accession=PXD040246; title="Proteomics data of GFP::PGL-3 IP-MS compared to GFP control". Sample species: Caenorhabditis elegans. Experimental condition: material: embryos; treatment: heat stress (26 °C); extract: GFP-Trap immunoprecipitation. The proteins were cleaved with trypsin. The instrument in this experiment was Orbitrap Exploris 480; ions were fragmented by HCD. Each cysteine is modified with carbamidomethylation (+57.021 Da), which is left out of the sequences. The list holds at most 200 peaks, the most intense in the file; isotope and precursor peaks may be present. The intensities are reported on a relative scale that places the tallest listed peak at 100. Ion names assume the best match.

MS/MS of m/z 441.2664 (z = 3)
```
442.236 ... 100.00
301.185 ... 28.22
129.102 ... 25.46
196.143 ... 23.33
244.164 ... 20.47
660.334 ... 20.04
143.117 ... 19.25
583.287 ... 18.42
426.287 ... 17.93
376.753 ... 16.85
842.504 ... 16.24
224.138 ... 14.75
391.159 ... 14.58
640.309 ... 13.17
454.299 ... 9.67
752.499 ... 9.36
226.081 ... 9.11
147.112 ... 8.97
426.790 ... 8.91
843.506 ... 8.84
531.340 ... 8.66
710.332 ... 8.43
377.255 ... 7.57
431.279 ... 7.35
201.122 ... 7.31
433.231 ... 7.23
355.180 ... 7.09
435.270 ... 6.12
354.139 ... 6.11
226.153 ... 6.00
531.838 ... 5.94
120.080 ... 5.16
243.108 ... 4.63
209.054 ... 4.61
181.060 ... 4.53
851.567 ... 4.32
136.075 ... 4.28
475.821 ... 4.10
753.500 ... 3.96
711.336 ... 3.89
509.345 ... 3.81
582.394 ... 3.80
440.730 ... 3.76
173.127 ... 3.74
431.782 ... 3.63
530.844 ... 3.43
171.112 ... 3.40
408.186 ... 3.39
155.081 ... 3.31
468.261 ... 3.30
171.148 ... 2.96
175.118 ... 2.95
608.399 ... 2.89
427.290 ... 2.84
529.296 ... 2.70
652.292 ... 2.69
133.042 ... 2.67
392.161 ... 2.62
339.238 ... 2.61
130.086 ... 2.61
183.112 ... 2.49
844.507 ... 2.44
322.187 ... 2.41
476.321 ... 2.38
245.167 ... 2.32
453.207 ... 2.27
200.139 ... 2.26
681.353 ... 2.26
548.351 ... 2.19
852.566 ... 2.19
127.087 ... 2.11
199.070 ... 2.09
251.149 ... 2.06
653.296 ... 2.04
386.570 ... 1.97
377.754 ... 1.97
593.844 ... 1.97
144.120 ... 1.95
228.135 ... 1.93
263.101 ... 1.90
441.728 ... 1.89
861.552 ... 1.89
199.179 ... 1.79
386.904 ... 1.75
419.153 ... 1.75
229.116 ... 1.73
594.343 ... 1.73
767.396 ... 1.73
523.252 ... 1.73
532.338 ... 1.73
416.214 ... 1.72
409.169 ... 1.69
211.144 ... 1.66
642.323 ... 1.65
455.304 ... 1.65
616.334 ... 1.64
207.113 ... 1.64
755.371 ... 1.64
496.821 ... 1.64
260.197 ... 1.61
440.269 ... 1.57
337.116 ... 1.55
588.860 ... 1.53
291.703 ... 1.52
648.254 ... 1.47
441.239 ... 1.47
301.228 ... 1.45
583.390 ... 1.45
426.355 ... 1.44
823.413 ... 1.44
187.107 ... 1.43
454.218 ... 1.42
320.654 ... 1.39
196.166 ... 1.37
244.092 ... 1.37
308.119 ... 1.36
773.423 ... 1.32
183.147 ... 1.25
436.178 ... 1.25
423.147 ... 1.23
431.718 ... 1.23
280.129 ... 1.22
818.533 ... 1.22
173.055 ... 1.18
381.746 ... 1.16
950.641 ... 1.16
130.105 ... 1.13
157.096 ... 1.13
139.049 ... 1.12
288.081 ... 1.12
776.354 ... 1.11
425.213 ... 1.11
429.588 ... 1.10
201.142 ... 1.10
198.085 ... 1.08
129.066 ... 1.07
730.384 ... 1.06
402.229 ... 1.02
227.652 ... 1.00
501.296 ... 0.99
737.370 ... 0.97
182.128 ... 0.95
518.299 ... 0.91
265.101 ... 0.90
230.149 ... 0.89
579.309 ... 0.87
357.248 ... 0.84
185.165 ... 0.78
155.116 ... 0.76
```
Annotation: 129.102 -> y1-H2O | 244.164 -> y2 | 426.287 -> y8(2+) | 376.753 -> y7(2+) | 454.299 -> y4 | 752.499 -> y7 | 226.081 -> b2-H2O | 147.112 -> y1 | 426.790 -> y8(2+) 13C | 531.340 -> y10-NH3(2+) | 377.255 -> y7(2+) 13C | 354.139 -> b3-H2O | 226.153 -> y2-H2O | 531.838 -> y10-NH3(2+) 13C | 851.567 -> y8 | 475.821 -> y9(2+) | 753.500 -> y7 13C | 582.394 -> y5 | 427.290 -> y8(2+) 13C2 | 339.238 -> y3-H2O | 130.086 -> y1-NH3 | 476.321 -> y9(2+) 13C | 245.167 -> y2 13C | 453.207 -> b4-H2O | 852.566 -> y8 13C | 377.754 -> y7(2+) 13C2 | 532.338 -> y10-NH3(2+) 13C2 | 455.304 -> y4 13C | 291.703 -> y5(2+) | 244.092 -> b2 | 950.641 -> y9 | 130.105 -> y1-H2O 13C | 227.652 -> y4(2+) | 357.248 -> y3
Call: ENQVVGLKPLPK
Probability correct: 99%
Modifications: none | Elemental formula: C60H104N16O17 | Calculated mass: 1320.7765 Da | Error: +0.6 ppm | Matched intensity: 29% | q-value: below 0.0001 | Protein: Serine/threonine-protein kinase pak-1 (pak-1, Q17850) | Species: Caenorhabditis elegans | Measured neutral mass: 1320.777 Da